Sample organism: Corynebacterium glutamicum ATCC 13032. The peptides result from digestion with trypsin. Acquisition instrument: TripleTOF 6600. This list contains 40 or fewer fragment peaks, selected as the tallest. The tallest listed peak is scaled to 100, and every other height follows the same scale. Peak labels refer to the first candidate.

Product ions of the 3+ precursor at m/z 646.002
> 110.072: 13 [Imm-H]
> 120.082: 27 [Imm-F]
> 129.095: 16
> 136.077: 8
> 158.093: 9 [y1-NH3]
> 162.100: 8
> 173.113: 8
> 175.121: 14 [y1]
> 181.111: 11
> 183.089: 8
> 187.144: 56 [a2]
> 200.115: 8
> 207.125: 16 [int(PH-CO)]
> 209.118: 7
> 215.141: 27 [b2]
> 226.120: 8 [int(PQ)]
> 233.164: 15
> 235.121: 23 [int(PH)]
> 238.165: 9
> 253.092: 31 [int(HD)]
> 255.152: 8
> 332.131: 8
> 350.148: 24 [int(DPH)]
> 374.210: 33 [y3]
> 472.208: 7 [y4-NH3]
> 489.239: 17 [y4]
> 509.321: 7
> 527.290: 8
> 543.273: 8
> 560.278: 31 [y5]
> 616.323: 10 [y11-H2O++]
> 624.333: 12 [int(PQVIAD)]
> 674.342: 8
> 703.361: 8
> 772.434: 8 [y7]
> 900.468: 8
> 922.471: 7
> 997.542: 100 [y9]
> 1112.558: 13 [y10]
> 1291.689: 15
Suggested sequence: TLFLDPHDPQVIADAQR (confidence 99%)
Calculated mass: 1934.9850 Da | Bond coverage: 8 of 16 | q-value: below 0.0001 | Taxon: Corynebacterium glutamicum | Order taken from the database: T1-L2, F3-H7, P9-Q10, V11-I12, A15-Q16